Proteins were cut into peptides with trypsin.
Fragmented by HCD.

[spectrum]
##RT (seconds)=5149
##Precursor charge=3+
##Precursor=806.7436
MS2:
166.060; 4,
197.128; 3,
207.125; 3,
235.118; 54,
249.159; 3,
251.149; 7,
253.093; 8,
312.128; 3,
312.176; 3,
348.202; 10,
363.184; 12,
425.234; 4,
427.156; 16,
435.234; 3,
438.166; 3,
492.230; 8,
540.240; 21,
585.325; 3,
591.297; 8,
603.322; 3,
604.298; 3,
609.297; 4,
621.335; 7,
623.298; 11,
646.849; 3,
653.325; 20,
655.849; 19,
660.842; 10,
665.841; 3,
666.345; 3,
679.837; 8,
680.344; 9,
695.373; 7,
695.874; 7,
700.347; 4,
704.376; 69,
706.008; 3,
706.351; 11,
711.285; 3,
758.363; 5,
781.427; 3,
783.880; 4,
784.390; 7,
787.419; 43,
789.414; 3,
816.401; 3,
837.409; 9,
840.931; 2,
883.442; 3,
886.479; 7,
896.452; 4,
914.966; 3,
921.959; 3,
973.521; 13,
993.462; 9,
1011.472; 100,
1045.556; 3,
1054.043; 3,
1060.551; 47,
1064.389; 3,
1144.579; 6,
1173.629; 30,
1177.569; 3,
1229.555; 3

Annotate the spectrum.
{"197.128": "int(VP)", "207.125": "int(PH-CO)", "235.118": "int(PH)", "251.149": "int(HL)", "253.093": "int(HD)", "312.128": "b3", "348.202": "int(PHL)", "363.184": "y3", "427.156": "b4", "435.234": "y8-NH3++", "492.230": "y4", "540.240": "b5", "591.297": "y5", "621.335": "int(PHLSSV)", "623.298": "b11++", "646.849": "y12-H2O++", "653.325": "b6", "655.849": "y12++", "679.837": "b12++", "680.344": "b12++ iso1", "695.373": "y13-H2O++", "695.874": "y13-H2O++ iso1", "704.376": "y13++", "758.363": "b14-NH3++", "781.427": "b7", "787.419": "y7", "816.401": "b15++", "883.442": "y16++", "886.479": "y8", "896.452": "b8", "973.521": "y9", "993.462": "b9-H2O", "1011.472": "b9", "1054.043": "y19++", "1060.551": "y10", "1173.629": "y11"}

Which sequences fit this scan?
1. SSHDLLKDDPHLSSVPVVESEK, probability 99%

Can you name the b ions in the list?
b3, b4, b5, b6, b7, b8, b9, b11, b12 and b15.

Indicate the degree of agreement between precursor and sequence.
The error is +0.6 ppm, given a calculated m/z of 806.7431.

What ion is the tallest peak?
m/z 1011.472 is b9: the first 9 residues (SSHDLLKDD), charge 1+.

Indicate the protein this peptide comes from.
Spliceosome-associated protein CWC27 homolog (CWC27, Q6UX04), residues 231 to 252.